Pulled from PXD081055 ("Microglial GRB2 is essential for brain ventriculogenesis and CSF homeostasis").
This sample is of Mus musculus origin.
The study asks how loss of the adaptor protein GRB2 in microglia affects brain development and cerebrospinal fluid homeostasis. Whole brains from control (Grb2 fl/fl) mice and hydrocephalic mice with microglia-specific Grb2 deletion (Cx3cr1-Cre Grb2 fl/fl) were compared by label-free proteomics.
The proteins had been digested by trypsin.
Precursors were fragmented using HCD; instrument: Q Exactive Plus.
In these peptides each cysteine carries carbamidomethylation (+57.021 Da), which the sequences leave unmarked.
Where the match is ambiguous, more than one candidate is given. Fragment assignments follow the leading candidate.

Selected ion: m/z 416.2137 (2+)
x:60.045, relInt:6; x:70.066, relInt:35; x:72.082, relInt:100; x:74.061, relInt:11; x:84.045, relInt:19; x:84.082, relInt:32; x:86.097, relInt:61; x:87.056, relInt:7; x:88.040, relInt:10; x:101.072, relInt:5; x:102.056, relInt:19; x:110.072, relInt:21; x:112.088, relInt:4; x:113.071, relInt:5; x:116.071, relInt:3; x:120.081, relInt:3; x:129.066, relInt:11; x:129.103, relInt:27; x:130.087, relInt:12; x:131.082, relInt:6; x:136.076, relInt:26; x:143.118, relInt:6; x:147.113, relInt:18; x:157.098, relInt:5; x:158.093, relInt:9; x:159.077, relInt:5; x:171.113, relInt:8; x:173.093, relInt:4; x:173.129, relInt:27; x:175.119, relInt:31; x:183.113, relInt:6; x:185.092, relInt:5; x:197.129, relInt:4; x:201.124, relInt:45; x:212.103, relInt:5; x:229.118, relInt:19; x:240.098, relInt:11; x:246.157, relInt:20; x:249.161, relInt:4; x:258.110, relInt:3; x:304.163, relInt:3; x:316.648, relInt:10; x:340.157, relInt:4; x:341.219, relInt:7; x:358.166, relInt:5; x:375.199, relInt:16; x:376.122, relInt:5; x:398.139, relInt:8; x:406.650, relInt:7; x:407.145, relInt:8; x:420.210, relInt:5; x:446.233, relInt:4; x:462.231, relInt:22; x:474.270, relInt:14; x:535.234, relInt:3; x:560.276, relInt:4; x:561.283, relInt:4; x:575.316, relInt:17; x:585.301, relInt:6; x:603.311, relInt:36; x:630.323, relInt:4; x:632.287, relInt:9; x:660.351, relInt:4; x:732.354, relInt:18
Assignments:
175.119 → y(1)
246.157 → y(2)
375.199 → y(3)
474.270 → y(4)
603.311 → y(5)
732.354 → y(6)
229.118 → b(2)
158.093 → y(1)-NH3
585.301 → y(5)-H2O
201.124 → a(2)
72.082 → immonium V
84.045 → immonium E-H2O
102.056 → immonium E
112.088 → immonium R-NH3
Peptide matches: {"VEEVEAR": 0.99}
Elemental formula: C34H58N10O14 | Monoisotopic mass: 830.4134 Da | Error: -0.7 ppm | Explained intensity: 40% | Bond coverage: 6 of 6 | Protein: 5'-AMP-activated protein kinase catalytic subunit alpha-2 (Prkaa2, Q8BRK8) | Position in protein: 111-117 | Protein's organism: Mus musculus | Residues the ladder does not order: none